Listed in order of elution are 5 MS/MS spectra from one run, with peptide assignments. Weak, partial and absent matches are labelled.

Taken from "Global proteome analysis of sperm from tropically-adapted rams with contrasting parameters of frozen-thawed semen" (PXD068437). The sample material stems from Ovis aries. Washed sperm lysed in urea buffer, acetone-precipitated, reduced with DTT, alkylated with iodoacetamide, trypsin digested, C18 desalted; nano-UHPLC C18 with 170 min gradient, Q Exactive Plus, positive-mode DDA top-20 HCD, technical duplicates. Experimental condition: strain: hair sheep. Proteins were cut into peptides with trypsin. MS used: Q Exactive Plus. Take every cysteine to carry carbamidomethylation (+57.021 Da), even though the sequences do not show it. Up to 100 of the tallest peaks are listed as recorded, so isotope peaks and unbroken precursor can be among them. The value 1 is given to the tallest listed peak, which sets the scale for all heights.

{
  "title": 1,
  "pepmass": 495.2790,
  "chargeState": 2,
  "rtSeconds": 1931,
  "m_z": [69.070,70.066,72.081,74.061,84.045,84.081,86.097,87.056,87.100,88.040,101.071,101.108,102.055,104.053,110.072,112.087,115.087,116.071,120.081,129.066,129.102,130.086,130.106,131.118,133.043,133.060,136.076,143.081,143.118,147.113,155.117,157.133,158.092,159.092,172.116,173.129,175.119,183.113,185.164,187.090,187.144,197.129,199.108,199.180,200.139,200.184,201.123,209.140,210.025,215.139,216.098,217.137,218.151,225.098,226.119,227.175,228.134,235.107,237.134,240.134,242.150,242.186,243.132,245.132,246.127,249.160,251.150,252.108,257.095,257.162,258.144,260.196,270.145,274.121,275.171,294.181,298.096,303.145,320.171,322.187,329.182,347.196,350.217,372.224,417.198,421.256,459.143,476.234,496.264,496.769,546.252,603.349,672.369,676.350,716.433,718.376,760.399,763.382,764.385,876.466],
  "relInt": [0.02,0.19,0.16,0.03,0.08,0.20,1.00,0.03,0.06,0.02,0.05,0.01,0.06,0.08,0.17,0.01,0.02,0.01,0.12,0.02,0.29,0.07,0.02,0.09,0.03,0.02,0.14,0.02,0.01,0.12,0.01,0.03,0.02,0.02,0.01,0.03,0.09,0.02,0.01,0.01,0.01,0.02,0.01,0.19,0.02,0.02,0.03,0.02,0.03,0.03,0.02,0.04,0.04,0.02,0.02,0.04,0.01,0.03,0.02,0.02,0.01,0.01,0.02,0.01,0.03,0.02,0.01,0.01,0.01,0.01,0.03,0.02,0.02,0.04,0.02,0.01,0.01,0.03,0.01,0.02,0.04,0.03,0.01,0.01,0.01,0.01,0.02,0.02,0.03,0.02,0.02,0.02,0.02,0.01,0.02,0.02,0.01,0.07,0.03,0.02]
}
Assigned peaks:
y1+: 147.113
y2+: 218.151
y3+: 347.196
y4+: 476.234
y6+: 676.350
y7+: 763.382
y8+: 876.466
b2+: 227.175
y1-H2O+: 129.102
y1-NH3+: 130.086
y2-H2O+: 200.139
y2-NH3+: 201.123
y3-H2O+: 329.182
a2+: 199.180
internal SSLE: 417.198
Imm-E-H2O: 84.045
Imm-K-NH3: 84.081
Imm-L/I: 86.097
Imm-K: 101.108
Imm-E: 102.055
Imm-L/I isotope: 87.100
y1-H2O+ isotope: 130.106
a2+ isotope: 200.184
y7+ isotope: 764.385
Best hit: LLSSLEEAK 95%
Elemental formula: C43H76N10O16 | Error: -0.6 ppm | Intensity explained: 51% | Backbone bonds with an ion: 7 of 8

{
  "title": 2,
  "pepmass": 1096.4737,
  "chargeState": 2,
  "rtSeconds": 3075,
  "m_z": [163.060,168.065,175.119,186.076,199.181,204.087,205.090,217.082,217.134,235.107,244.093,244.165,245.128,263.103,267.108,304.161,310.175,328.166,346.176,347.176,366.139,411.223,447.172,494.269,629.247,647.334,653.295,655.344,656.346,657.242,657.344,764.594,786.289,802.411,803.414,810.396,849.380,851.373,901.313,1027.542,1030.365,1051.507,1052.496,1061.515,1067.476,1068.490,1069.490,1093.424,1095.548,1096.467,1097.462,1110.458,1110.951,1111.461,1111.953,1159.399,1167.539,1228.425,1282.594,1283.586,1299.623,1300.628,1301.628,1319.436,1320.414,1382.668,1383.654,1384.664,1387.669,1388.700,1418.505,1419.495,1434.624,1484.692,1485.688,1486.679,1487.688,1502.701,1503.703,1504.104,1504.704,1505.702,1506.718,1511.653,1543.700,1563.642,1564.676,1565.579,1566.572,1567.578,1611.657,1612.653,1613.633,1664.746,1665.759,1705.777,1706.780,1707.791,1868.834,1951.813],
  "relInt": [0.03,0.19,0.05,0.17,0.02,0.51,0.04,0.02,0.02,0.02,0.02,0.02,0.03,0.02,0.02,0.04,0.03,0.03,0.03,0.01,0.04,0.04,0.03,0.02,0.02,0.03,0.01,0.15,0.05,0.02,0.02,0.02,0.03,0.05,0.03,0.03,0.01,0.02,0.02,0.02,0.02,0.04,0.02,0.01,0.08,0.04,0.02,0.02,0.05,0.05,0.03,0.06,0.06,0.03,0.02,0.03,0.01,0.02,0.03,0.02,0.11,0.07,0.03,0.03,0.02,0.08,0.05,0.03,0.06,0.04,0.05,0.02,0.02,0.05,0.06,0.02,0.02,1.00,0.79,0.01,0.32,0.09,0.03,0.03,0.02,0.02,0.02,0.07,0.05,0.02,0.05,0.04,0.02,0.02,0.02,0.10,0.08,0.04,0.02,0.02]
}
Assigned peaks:
y2+: 310.175
y3+: 411.223
y5+: 655.344
y6+: 802.411
y8+: 1061.515
y11+: 1434.624
y12+: 1563.642
y15-H2O+: 1868.834
y5+ isotope: 656.346
y5+ 2nd isotope: 657.344
y6+ isotope: 803.414
Best hit: SSEVSHEDEECVFPFTYK with an M+2 precursor 90%
Elemental formula: C96H136N22O35S | Intensity explained: 7% | Backbone bonds with an ion: 7 of 17 | Source protein: Fibronectin type-II domain-containing protein (JEQ12_005381, A0A836CVV6)

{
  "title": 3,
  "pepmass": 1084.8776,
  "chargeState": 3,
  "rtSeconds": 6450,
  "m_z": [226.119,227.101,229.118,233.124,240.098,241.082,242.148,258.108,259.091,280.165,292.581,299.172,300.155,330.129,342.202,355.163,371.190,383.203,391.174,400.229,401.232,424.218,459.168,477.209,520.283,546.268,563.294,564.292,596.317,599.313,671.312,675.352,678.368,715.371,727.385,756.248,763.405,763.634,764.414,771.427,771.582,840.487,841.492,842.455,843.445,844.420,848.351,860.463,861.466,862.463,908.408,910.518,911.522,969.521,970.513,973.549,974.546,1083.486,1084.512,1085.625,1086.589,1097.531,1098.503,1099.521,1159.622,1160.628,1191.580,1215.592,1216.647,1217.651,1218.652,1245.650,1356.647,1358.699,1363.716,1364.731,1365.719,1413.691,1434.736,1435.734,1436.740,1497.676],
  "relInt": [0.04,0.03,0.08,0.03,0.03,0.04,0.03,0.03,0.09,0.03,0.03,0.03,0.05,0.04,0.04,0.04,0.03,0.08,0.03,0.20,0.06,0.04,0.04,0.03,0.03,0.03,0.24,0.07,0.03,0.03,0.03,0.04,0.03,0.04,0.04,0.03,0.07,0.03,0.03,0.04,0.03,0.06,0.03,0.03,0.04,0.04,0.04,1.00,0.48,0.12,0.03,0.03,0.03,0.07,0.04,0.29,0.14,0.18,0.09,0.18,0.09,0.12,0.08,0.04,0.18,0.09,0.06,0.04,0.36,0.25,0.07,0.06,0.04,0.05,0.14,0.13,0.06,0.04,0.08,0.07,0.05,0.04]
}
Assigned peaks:
y3+: 400.229
y4+: 563.294
y6+: 763.405
y7+: 860.463
y8+: 973.549
y9+: 1159.622
y10+: 1216.647
y11+: 1363.716
y12+: 1434.736
b2+: 229.118
b3+: 342.202
b6+: 599.313
b7+: 727.385
b8+: 840.487
b9+: 969.521
b12+: 1358.699
b13++: 715.371
b15++: 844.420
y3-NH3+: 383.203
y4-NH3+: 546.268
y7-H2O+: 842.455
y7-NH3+: 843.445
internal PQ: 226.119
internal EQ-H2O: 240.098
internal EE-H2O: 241.082
internal EQ: 258.108
internal EE: 259.091
internal DLA: 300.155
internal AEE: 330.129
internal IEQ: 371.190
internal FGW: 391.174
y3+ isotope: 401.232
y4+ isotope: 564.292
y6+ isotope: 764.414
b8+ isotope: 841.492
y7+ isotope: 861.466
y7+ 2nd isotope: 862.463
y8+ isotope: 974.546
y9+ isotope: 1160.628
y10+ isotope: 1217.651
y10+ 2nd isotope: 1218.652
y11+ isotope: 1364.731
y12+ isotope: 1435.734
y12+ 2nd isotope: 1436.740
Best hit: LDLAADKIEQFNAEEEAFGWLPSIYPQR with an M+2 precursor 99%
Elemental formula: C149H220N36O46 | Intensity explained: 73% | Backbone bonds with an ion: 18 of 27

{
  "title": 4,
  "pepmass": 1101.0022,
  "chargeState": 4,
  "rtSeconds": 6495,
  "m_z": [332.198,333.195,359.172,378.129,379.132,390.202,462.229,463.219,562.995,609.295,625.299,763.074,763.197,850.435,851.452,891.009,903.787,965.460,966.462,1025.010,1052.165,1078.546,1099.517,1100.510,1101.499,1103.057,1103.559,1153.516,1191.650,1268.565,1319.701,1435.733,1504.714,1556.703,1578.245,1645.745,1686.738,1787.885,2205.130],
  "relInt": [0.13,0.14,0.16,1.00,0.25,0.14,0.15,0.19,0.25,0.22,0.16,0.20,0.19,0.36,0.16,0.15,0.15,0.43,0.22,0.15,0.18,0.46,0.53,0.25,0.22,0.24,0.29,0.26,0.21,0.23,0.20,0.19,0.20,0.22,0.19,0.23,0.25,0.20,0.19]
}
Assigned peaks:
y4+: 462.229
y5+: 609.295
y7+: 850.435
y8+: 965.460
y9+: 1078.546
y10+: 1191.650
y11+: 1319.701
y17++: 1025.010
y19+: 2205.130
y19++: 1103.057
y27+++: 1052.165
b3+: 378.129
internal PFN: 359.172
b3+ isotope: 379.132
y8+ isotope: 966.462
y19++ isotope: 1103.559
Best hit: FDDIFGSSSSSDPFNFNSQN[Deamidated]GVNKDEKDQLIDQLFGETR with an M+2 precursor 65%; or FDDIFGSSSSSDPFN[Deamidated]FNSQNGVNKDEKDQLIDQLFGETR with an M+2 precursor 10%; or FDDIFGSSSSSDPFNFN[Deamidated]SQNGVNKDEKDQLIDQLFGETR with an M+2 precursor 10%

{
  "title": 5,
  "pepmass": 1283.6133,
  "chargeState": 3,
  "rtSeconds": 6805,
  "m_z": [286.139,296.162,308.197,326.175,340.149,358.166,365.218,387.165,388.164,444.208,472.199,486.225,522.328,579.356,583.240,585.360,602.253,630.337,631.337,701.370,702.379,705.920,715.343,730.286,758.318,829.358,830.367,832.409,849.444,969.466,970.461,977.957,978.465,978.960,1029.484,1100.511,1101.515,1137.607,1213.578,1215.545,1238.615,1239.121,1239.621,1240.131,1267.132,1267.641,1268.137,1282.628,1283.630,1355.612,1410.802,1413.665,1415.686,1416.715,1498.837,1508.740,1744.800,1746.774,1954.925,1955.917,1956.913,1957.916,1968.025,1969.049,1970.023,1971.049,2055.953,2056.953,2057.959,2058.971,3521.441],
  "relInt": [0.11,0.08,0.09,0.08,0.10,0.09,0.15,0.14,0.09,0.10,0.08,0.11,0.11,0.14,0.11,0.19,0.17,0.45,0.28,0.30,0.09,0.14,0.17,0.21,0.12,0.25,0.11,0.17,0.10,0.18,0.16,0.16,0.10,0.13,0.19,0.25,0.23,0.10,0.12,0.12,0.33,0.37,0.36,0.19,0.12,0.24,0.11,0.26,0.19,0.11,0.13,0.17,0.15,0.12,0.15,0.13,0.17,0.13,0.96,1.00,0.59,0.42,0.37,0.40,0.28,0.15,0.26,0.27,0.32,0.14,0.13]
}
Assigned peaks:
y5+: 630.337
y6+: 701.370
y7+: 832.409
y8+: 969.466
y9+: 1100.511
y10+: 1213.578
y12+: 1413.665
y15+: 1744.800
y17+: 1954.925
y17++: 977.957
y18+: 2055.953
y22++: 1238.615
y23++: 1267.132
b5+: 472.199
b7+: 730.286
b8+: 829.358
b6-H2O+: 583.240
a5+: 444.208
internal EGV: 286.139
internal PPL: 308.197
internal GPPL: 365.218
internal PPLLT: 522.328
y5+ isotope: 631.337
y6+ isotope: 702.379
b8+ isotope: 830.367
y8+ isotope: 970.461
y17++ isotope: 978.465
y17++ 2nd isotope: 978.960
y9+ isotope: 1101.515
y22++ isotope: 1239.121
y22++ 2nd isotope: 1239.621
y22++ 3rd isotope: 1240.131
y23++ isotope: 1267.641
y23++ 2nd isotope: 1268.137
y17+ isotope: 1955.917
y17+ 2nd isotope: 1956.913
y17+ 3rd isotope: 1957.916
y18+ isotope: 2056.953
y18+ 2nd isotope: 2057.959
y18+ 3rd isotope: 2058.971
Best hit: ADEGVEEVEQEVGPPLLTPLSEDAEIMHMAPWTAR with an M+2 precursor 90%
Elemental formula: C167H260N42O58S2 | Intensity explained: 67% | Backbone bonds with an ion: 15 of 34